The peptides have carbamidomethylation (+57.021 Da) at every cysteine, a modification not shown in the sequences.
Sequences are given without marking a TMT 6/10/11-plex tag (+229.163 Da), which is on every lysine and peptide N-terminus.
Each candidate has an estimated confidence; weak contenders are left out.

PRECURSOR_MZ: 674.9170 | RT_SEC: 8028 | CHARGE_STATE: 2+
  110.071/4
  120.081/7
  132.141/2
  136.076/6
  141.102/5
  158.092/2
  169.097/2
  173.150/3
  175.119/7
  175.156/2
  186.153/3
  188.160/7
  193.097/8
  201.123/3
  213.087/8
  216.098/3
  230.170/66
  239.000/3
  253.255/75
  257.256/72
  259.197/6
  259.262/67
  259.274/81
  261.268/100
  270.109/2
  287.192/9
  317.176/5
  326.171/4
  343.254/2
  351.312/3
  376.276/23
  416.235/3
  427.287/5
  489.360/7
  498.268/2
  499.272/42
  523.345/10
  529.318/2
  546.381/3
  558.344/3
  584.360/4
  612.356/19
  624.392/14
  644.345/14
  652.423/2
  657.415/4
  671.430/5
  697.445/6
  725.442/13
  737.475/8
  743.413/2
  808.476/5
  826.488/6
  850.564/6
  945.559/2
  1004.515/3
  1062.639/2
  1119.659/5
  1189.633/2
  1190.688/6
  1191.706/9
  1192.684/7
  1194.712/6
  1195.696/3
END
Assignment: GPDLLTFK (0.99)
Formula: C58[13C]8H107N11[15N]2O16 | Calculated monoisotopic mass: 1347.8168 Da | Mass error: +2.0 ppm | Intensity explained: 31% | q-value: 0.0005
Labelled peaks: whole tag at 230.170; b3 at 499.272; y1 at 376.276; b4 at 612.356; y3 at 624.392; b5 at 725.442; y2 at 523.345; b1 at 287.192; y4 at 737.475; imm(F) at 120.081; y5 at 850.564; b6 at 826.488; a5 at 697.445; a1 at 259.197; b6-H2O at 808.476; a4 at 584.360; PDL internal at 326.171; y7 at 1062.639

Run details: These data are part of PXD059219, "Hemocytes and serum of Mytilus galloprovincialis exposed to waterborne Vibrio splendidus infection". Sampled organism(s): Mytilus galloprovincialis. Conditions of this sample: run type: fraction series; material: hemocytes; tmt mix: 5 control and 5 Vibrio splendidus infected pools; fraction: high pH fraction 6. Digested with trypsin. Mass spectrometer used: LTQ Orbitrap Elite.